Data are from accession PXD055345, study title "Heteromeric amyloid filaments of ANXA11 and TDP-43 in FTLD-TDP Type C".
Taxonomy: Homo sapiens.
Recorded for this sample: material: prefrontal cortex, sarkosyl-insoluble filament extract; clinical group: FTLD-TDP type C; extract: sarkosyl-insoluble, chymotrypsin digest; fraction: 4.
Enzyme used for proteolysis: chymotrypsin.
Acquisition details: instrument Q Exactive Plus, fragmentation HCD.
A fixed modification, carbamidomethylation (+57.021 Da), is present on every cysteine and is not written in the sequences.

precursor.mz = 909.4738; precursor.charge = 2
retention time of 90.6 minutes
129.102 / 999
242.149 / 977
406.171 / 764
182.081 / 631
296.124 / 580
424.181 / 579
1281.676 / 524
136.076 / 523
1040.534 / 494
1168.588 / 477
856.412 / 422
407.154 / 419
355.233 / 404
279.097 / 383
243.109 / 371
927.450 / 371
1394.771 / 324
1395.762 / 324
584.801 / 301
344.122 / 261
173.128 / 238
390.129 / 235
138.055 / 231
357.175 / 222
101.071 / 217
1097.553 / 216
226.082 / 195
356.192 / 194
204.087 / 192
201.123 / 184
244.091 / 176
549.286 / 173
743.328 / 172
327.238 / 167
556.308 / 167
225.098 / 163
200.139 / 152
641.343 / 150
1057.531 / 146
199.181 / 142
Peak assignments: y1 182.081 | y2 296.124 | y3 424.181 | b6 556.308 | b9 856.412 | b10 927.450 | b11 1040.534 | b12 1097.553 | b12++ 549.286 | b13 1168.588 | b13++ 584.801 | b14 1281.676 | b14++ 641.343 | b15 1394.771 | y2-NH3 279.097 | y3-H2O 406.171 | y3-NH3 407.154 | int(AK) 200.139 | int(NE-H2O) 226.082 | int(IQ) 242.149 | int(QN) 243.109 | int(NE) 244.091 | int(GDGN) 344.122 | int(LIQ) 355.233 | int(IQN) 356.192 | imm(Q) 101.071 | imm(Y) 136.076 | b15 iso1 1395.762
Possible peptides:
  LAKAGDGNEAIGALIQNY	0.99
Chemical formula: C79H128N22O27; Precursor mass error: +0.6 ppm; Explained intensity: 78%; From protein: Kinesin-like protein KIF21B (KIF21B, O75037); Position in protein: 464-481; Taxon: Homo sapiens; Residues whose order the peaks leave open: L1-D6, G7-E9